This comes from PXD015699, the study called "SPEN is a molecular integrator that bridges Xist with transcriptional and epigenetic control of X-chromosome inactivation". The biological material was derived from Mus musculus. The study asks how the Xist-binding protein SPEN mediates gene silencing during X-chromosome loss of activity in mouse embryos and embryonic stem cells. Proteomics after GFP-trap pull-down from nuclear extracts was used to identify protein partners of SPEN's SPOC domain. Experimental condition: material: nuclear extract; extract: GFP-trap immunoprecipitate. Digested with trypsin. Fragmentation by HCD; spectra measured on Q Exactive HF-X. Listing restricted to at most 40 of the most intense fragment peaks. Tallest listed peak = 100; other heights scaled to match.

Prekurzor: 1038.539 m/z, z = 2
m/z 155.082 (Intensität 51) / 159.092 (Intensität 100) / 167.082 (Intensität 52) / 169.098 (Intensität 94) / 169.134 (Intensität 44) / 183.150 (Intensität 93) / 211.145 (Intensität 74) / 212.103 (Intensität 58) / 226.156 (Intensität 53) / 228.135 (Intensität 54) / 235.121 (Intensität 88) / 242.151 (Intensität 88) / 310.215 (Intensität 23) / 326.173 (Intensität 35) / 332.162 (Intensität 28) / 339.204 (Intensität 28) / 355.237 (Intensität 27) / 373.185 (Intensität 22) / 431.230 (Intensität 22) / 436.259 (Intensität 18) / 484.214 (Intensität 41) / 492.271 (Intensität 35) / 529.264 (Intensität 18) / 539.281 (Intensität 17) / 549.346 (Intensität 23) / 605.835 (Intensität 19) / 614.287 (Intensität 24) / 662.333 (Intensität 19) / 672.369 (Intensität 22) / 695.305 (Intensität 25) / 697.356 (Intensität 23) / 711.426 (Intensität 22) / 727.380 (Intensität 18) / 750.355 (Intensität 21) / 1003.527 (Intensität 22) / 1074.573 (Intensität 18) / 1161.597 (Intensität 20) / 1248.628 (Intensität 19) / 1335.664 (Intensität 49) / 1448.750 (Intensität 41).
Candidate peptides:
1) ASLQEVLSSSAYLLFYER, probability 90%
Calculated monoisotopic mass: 2075.0575 Da
Share of listed intensity explained: 13%
Protein match: Ubiquitin carboxyl-terminal hydrolase 30 (Usp30, Q3UN04)
Location: 484-501
Measured neutral mass: 2075.063 Da
Peak assignments:
m/z 155.082 (Intensität 51) "n/a" / 159.092 (Intensität 100) "n/a" / 167.082 (Intensität 52) "n/a" / 169.098 (Intensität 94) "n/a" / 169.134 (Intensität 44) "n/a" / 183.150 (Intensität 93) "n/a" / 211.145 (Intensität 74) "n/a" / 212.103 (Intensität 58) "n/a" / 226.156 (Intensität 53) "n/a" / 228.135 (Intensität 54) "n/a" / 235.121 (Intensität 88) "n/a" / 242.151 (Intensität 88) "n/a" / 310.215 (Intensität 23) "n/a" / 326.173 (Intensität 35) "n/a" / 332.162 (Intensität 28) "n/a" / 339.204 (Intensität 28) "n/a" / 355.237 (Intensität 27) "n/a" / 373.185 (Intensität 22) "n/a" / 431.230 (Intensität 22) "n/a" / 436.259 (Intensität 18) "n/a" / 484.214 (Intensität 41) "n/a" / 492.271 (Intensität 35) "n/a" / 529.264 (Intensität 18) "b5" / 539.281 (Intensität 17) "n/a" / 549.346 (Intensität 23) "n/a" / 605.835 (Intensität 19) "n/a" / 614.287 (Intensität 24) "n/a" / 662.333 (Intensität 19) "n/a" / 672.369 (Intensität 22) "n/a" / 695.305 (Intensität 25) "n/a" / 697.356 (Intensität 23) "n/a" / 711.426 (Intensität 22) "n/a" / 727.380 (Intensität 18) "y5" / 750.355 (Intensität 21) "n/a" / 1003.527 (Intensität 22) "y7" / 1074.573 (Intensität 18) "y8" / 1161.597 (Intensität 20) "y9" / 1248.628 (Intensität 19) "y10" / 1335.664 (Intensität 49) "y11" / 1448.750 (Intensität 41) "y12".